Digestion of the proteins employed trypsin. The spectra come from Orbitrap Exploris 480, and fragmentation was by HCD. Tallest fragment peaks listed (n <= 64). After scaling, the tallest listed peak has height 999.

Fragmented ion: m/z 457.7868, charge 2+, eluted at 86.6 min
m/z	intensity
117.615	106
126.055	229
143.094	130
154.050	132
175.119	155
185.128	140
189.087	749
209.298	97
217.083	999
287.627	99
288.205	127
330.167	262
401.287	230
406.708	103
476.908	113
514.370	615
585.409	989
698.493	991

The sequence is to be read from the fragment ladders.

At charge 2+, a precursor m/z of 457.7868 gives a neutral mass of 913.559 Da.

y series, reading in from the C-terminus, initial value water plus a proton (19.018):
y1 175.119: +156.101 = R
y2 288.205: +113.086 = L/I
y3 401.287: +113.082 = L/I
y4 514.370: +113.083 = L/I
y5 585.409: +71.039 = A
y6 698.493: +113.084 = L/I
Gap between the last y ion and the whole peptide (MH+): 216.07 = a gap (could be D + T, or E + S, in either order)

b fragments, read from the N-terminus, starting with one proton (1.007):
b2 217.083: +216.076 = a gap (could be D + T, or E + S, in either order)
b3 330.167: +113.084 = L/I

That gives [216.076 Da]LALLLR; these steps do not settle the rest. Leu and Ile weigh the same, so both are written L.

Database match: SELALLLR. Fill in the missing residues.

216.076 = SE (calculated 216.075)
Whole peptide: calculated 913.560 Da, measured 913.559.

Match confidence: 0.99
Ions assigned: 175.119 is y1, 288.205 is y2, 401.287 is y3, 514.370 is y4, 585.409 is y5, 698.493 is y6, 217.083 is b2, 330.167 is b3, 189.087 is a2, 185.128 is int. LA